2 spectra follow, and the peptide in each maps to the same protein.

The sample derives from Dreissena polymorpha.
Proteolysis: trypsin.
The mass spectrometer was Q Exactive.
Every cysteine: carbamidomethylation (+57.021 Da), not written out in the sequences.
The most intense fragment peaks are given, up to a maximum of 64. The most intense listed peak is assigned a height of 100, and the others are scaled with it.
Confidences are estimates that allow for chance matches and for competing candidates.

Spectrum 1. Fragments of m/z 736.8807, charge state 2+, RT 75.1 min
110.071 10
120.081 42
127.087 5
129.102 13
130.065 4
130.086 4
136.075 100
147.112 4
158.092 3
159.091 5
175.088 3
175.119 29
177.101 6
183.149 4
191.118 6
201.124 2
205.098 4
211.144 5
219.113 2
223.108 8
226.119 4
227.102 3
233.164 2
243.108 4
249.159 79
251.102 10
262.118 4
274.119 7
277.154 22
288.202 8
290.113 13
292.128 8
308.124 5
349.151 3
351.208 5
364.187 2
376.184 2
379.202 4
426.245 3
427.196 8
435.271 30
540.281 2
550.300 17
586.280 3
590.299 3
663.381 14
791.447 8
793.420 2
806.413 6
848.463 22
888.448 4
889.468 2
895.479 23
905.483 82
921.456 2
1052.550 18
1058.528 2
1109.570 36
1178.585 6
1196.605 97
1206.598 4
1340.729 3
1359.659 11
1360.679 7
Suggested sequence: IYSGFGGQIDFIR, 0.99
Fragment assignments:
120.081	imm(F)
136.075	imm(Y)
158.092	y1-NH3
175.119	y1
177.101	internal-GF-CO
205.098	internal-GF
223.108	internal-YS-CO
243.108	internal-GGQ
249.159	a2
251.102	internal-YS
262.118	internal-GFG
274.119	internal-SGF-H2O
277.154	b2
288.202	y2
290.113	internal-YSG-H2O
292.128	internal-SGF
308.124	internal-YSG
349.151	internal-SGFG
364.187	b3
376.184	internal-IDF
435.271	y3
550.300	y4
590.299	y11-NH3++
663.381	y5
791.447	y6
848.463	y7
888.448	y8-NH3
905.483	y8
1052.550	y9
1109.570	y10
1178.585	y11-H2O
1196.605	y11
1359.659	y12

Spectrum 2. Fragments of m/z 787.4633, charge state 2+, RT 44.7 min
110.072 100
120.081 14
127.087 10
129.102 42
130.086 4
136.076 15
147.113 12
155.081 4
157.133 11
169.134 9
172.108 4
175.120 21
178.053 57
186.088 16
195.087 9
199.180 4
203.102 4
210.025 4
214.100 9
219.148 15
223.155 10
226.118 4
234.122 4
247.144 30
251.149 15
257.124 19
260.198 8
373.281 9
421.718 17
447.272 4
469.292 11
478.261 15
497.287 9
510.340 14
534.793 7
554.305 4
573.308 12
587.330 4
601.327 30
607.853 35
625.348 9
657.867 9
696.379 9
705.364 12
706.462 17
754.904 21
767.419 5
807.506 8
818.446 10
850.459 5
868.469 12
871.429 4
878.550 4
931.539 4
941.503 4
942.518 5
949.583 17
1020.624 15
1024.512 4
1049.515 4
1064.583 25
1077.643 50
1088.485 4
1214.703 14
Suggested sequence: VFIHGAAATPVHLIK, 0.99
Fragment assignments:
110.072	imm(H)
120.081	imm(F)
129.102	y1-H2O
130.086	y1-NH3
147.113	y1
195.087	internal-HG
219.148	a2
223.155	internal-IH-CO
247.144	b2
251.149	internal-IH
260.198	y2
373.281	y3
447.272	internal-PVHL
469.292	a4
497.287	b4
510.340	y4
554.305	b5
601.327	b12++
607.853	y12++
625.348	b6
657.867	b13++
696.379	b7
706.462	y6
767.419	b8
807.506	y7
850.459	b9-H2O
868.469	b9
878.550	y8
949.583	y9
1020.624	y10
1064.583	b11
1077.643	y11
1214.703	y12

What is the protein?
Acetyl-CoA hydrolase (DPMN_118907, A0A9D4GI90).

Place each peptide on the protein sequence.
VFIHGAAATPVHLIK (60-74), IYSGFGGQIDFIR (366-378).

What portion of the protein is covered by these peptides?
28 of 411 residues; coverage 7%.